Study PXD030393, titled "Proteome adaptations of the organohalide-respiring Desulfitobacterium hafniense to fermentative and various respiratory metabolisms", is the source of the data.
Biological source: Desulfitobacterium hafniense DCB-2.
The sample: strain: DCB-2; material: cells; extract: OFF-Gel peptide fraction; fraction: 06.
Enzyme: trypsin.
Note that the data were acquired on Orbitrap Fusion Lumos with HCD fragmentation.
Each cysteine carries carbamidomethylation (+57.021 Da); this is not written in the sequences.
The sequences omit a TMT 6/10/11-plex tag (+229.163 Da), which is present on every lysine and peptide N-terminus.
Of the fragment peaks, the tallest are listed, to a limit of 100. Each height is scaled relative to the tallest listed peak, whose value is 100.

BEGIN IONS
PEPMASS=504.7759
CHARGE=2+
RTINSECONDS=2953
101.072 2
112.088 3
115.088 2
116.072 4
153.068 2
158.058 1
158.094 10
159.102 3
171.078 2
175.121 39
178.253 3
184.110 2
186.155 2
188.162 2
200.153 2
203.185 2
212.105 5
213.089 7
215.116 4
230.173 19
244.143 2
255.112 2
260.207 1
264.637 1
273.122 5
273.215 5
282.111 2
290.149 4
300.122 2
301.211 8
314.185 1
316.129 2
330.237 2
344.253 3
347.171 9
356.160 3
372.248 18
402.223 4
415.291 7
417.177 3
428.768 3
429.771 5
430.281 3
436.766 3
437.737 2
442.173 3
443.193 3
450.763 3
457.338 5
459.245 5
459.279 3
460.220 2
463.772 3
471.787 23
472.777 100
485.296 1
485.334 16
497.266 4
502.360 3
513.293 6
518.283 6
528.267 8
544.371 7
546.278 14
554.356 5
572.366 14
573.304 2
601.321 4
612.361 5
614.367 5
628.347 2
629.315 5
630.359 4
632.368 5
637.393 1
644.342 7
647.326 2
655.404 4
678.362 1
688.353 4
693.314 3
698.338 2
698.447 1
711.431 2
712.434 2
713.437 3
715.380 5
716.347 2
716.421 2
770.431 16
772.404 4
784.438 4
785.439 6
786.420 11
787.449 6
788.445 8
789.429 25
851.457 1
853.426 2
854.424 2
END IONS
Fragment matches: 175.121 -> y1, 290.149 -> y2, 301.211 -> b1, 372.248 -> b2, 485.334 -> b3, 572.366 -> b4, 158.094 -> y1-NH3, 273.122 -> y2-NH3, 460.220 -> y4-CH4SO, 573.304 -> y5-CH4SO, 644.342 -> y6-CH4SO, 554.356 -> b4-H2O, 655.404 -> b5-CH4SO, 770.431 -> b6-CH4SO, 273.215 -> a1, 344.253 -> a2, 457.338 -> a3, 544.371 -> a4, 472.777 -> prec-CH4SO²⁺, 112.088 -> imm. R-NH3, 230.173 -> intact tag
Possible sequences:
* AALSM(ox)DR | 98%
PTMs: oxidation on M5 | Molecular formula: C38[13C]4H74N11[15N]O14S | Theoretical neutral mass: 1007.5273 Da | Precursor mass error: +9.9 ppm | Protein: FAD dependent oxidoreductase (Dhaf_3145, B8G1B5) | Position in protein: 253-259 | Protein's organism: Desulfitobacterium hafniense | Measured neutral mass: 1007.537 Da | Residues the ladder does not order: none